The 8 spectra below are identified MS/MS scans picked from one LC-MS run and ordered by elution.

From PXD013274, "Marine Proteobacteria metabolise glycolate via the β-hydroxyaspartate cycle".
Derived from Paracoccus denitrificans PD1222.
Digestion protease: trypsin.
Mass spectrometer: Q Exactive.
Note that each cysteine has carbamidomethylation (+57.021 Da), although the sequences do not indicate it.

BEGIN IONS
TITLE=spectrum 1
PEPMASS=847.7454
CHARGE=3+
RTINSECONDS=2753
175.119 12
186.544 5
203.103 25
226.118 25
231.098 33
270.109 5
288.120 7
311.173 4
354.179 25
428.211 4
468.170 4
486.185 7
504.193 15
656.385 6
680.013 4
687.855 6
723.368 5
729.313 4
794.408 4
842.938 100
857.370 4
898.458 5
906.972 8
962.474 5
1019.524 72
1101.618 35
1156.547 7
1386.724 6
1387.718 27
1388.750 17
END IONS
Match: TEGTDPQQPAAAPETYVEPVERR
How sure: high
Mass error: +0.0 ppm | Taxon: Paracoccus denitrificans | Neutral mass: 2540.214 Da
Labelled peaks:
mz,ion
175.119,y1
203.103,a2
226.118,PQ internal
231.098,b2
270.109,b3-H2O
288.120,b3
311.173,PAAA internal
354.179,PQQ internal
486.185,b5-H2O
504.193,b5
656.385,y5
687.855,y11²⁺
723.368,y12²⁺
729.313,b7
794.408,y14²⁺
842.938,y15²⁺
857.370,b8
898.458,y16-NH3²⁺
906.972,y16²⁺
962.474,y17-NH3²⁺
1019.524,y18²⁺

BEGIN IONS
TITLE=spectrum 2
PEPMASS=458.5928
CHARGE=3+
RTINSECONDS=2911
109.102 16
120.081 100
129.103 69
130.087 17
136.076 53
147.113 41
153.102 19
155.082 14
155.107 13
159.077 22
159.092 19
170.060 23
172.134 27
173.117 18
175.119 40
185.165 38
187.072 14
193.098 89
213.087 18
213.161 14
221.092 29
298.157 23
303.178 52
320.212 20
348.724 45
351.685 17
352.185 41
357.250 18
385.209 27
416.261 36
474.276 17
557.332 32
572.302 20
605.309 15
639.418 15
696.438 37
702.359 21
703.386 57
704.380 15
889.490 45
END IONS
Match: KEINSVSDLAGLK
How sure: high
Mass error: +0.3 ppm | Taxon: Paracoccus denitrificans | Neutral mass: 1372.757 Da
Labelled peaks:
mz,ion
129.103,y1-H2O
130.087,y1-NH3
147.113,y1
572.302,b5
703.386,y7
889.490,y9

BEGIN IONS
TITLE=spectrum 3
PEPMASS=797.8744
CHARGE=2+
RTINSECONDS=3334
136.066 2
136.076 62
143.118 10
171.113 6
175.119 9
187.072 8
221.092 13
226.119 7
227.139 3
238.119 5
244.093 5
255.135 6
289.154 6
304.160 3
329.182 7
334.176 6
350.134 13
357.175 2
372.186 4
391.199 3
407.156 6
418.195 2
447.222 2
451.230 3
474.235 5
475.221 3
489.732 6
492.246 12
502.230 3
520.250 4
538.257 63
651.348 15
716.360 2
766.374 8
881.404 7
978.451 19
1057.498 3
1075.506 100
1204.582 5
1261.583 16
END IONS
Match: GLYGEPPDDAYIER
How sure: very high
Mass error: +2.0 ppm | Taxon: Paracoccus denitrificans | Neutral mass: 1593.734 Da
Labelled peaks:
mz,ion
136.076,imm. Y
143.118,a2
171.113,b2
175.119,y1
187.072,GE internal
221.092,YG internal
304.160,y2
334.176,b3
350.134,YGE internal
391.199,b4
489.732,y8²⁺
502.230,b5-H2O
538.257,y9²⁺
651.348,y5
766.374,y6
881.404,y7
978.451,y8
1057.498,y9-H2O
1075.506,y9
1261.583,y11

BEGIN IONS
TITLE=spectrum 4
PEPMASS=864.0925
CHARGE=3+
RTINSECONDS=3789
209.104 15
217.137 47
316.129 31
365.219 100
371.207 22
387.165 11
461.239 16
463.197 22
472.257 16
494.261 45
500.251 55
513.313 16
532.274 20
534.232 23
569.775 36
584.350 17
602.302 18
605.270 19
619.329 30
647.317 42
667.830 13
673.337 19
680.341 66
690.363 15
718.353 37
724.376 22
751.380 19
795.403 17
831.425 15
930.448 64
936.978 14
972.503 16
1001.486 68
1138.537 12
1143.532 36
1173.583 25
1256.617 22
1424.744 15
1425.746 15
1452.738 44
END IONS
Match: MICELAGRPDLPVHAGCEAPLQR
How sure: high
Mass error: -2.2 ppm | Taxon: Paracoccus denitrificans | Neutral mass: 2589.256 Da
Labelled peaks:
mz,ion
209.104,HA internal
217.137,a2
513.313,y4
569.775,y10²⁺
584.350,y5
667.830,y12²⁺
718.353,b13-NH3²⁺
724.376,y13²⁺
795.403,b14²⁺
930.448,y8
936.978,y17²⁺
972.503,y18²⁺
1001.486,y9
1138.537,y10
1143.532,b10
1173.583,y21²⁺
1256.617,b11
1424.744,a13
1425.746,a13 M+1
1452.738,b13

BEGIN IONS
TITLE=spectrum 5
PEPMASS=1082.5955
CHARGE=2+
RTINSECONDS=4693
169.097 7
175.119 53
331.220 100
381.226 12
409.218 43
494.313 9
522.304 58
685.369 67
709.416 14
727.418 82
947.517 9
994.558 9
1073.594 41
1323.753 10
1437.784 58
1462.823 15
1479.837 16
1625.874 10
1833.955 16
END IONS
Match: SALHLYPVLVTQDAPLDRR
How sure: high
Mass error: -1.7 ppm | Taxon: Paracoccus denitrificans | Neutral mass: 2163.176 Da
Labelled peaks:
mz,ion
169.097,AP internal
175.119,y1
331.220,y2
381.226,a4
409.218,b4
494.313,a5
522.304,b5
685.369,b6
709.416,y6-H2O
727.418,y6
994.558,b9
1073.594,precursor-H2O²⁺
1437.784,b13
1462.823,y13-NH3
1479.837,y13
1625.874,y14-NH3
1833.955,b17

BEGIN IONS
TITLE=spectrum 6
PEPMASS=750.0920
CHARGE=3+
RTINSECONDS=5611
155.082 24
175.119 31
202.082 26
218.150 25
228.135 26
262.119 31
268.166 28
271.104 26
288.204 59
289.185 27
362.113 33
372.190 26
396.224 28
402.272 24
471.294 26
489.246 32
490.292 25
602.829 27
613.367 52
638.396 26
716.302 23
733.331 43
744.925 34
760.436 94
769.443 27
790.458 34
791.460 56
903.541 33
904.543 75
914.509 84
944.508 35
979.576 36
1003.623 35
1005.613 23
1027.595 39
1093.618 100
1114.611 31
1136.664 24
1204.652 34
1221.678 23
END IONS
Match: KINSAVFPGLQGGPLMHVIAAK
How sure: very high
Mass error: -0.9 ppm | Taxon: Paracoccus denitrificans | Neutral mass: 2247.254 Da
Labelled peaks:
mz,ion
155.082,PG internal
202.082,NS internal
218.150,y2
228.135,IN internal
268.166,PGL internal
289.185,y3
372.190,NSAV internal
396.224,PGLQ internal
402.272,y4
490.292,y9²⁺
602.829,y12-NH3²⁺
613.367,b6
638.396,y6
744.925,y15²⁺
760.436,b7
769.443,y7
914.509,b9
979.576,y9
1027.595,b10
1093.618,y11
1204.652,y12-NH3
1221.678,y12

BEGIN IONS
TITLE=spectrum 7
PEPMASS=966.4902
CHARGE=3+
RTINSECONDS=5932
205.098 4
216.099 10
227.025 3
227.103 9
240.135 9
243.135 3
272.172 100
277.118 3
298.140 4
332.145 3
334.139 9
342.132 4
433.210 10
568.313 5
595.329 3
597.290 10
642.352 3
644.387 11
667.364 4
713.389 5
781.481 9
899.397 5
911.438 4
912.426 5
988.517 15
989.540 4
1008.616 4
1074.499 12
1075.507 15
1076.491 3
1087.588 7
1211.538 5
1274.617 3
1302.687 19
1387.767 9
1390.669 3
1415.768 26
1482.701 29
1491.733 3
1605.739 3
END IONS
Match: RLQFVTGADVTGGLPEDQNWAALADPR
How sure: high
Mass error: +0.7 ppm | Taxon: Paracoccus denitrificans | Neutral mass: 2896.449 Da
Labelled peaks:
mz,ion
216.099,TGG internal
227.103,PE internal
272.172,y2
342.132,PED internal
642.352,y6
644.387,b5
713.389,y7
988.517,b9
1087.588,b10
1302.687,b13
1387.767,a14
1415.768,b14
1482.701,y13

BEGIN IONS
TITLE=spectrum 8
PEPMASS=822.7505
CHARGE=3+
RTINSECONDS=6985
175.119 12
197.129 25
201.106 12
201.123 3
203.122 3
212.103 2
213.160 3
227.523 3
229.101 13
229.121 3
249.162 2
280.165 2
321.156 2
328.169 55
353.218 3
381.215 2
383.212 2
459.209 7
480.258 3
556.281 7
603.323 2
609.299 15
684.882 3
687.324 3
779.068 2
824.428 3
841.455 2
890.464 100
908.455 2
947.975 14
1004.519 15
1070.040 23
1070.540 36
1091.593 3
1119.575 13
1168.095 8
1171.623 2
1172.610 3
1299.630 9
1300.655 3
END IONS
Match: MPVMLDPNIRPFFIADEAAYR
How sure: very high
Mass error: +2.5 ppm | Taxon: Paracoccus denitrificans | Neutral mass: 2465.230 Da
Labelled peaks:
mz,ion
175.119,y1
197.129,PV internal
201.106,a2
201.123,LD-CO internal
212.103,PN internal
229.101,b2
229.121,LD internal
321.156,y2-NH3
328.169,b3
459.209,b4
480.258,y4
556.281,PVMLD internal
609.299,y5
687.324,b6
779.068,y20³⁺
890.464,y15²⁺
908.455,y8
947.975,y16²⁺
1004.519,y17²⁺
1070.040,y18²⁺
1070.540,y18²⁺ M+1
1119.575,y19²⁺
1168.095,y20²⁺
1299.630,y11